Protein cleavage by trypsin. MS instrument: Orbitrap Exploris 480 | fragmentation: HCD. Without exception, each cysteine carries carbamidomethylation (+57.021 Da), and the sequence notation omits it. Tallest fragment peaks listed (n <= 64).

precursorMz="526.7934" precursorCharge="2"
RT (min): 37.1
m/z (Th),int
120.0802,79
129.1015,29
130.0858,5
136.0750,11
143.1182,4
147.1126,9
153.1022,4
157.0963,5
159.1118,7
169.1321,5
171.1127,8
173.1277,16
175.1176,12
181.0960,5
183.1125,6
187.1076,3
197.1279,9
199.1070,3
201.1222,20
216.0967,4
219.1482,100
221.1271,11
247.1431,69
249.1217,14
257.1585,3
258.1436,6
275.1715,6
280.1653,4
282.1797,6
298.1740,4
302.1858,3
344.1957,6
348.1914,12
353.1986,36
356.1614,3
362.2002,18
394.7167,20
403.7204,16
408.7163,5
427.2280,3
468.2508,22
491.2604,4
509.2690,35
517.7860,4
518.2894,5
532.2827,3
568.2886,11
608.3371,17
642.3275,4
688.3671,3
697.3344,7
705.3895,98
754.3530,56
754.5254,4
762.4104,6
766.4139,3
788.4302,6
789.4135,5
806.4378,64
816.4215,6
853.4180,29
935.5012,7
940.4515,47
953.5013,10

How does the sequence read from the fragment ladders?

Precursor m/z = 526.7934, charge = 2+, neutral mass = 1051.572 Da.

From a start of water plus a proton (19.018), the y ions read from the C-terminal end:
y1 147.1126: +128.0948 = K
y2 275.1715: +128.0589 = Q
y3 362.2002: +87.0287 = S
y4 509.2690: +147.0688 = F
y5 608.3371: +99.0681 = V
y6 705.3895: +97.0524 = P
y7 806.4378: +101.0483 = T
y8 953.5013: +147.0635 = F
How far from the last y ion to MH+? 99.08 = V

b series, read from the N-terminus, beginning at a proton (1.007):
b2 247.1431: +246.1358 = possibly F + V (order not shown)
b3 348.1914: +101.0483 = T

We match the spectrum to VFTPVFSQK, calculated mass 1051.570 Da.

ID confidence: confident
Peak identities: y1 = 147.1126; y2 = 275.1715; y3 = 362.2002; y4 = 509.2690; y5 = 608.3371; y6 = 705.3895; y6++ = 353.1986; y7 = 806.4378; y7++ = 403.7204; y8 = 953.5013; b2 = 247.1431; b3 = 348.1914; y1-H2O = 129.1015; y1-NH3 = 130.0858; y2-H2O = 257.1585; y2-NH3 = 258.1436; y3-H2O = 344.1957; y4-H2O = 491.2604; y6-NH3 = 688.3671; y7-H2O = 788.4302; y7-NH3 = 789.4135; y7-H2O++ = 394.7167; y8-H2O = 935.5012; y8-H2O++ = 468.2508; b4-H2O = 427.2280; a2 = 219.1482; prec-H2O++ = 517.7860; PV-CO internal = 169.1321; TP-CO internal = 171.1127; TP-H2O internal = 181.0960; PV internal = 197.1279; TP internal = 199.1070; SQ internal = 216.0967; FT-CO internal = 221.1271; FT internal = 249.1217; TPV-H2O internal = 280.1653; TPV internal = 298.1740; Imm-F = 120.0802; prec-H2O++ iso1 = 518.2894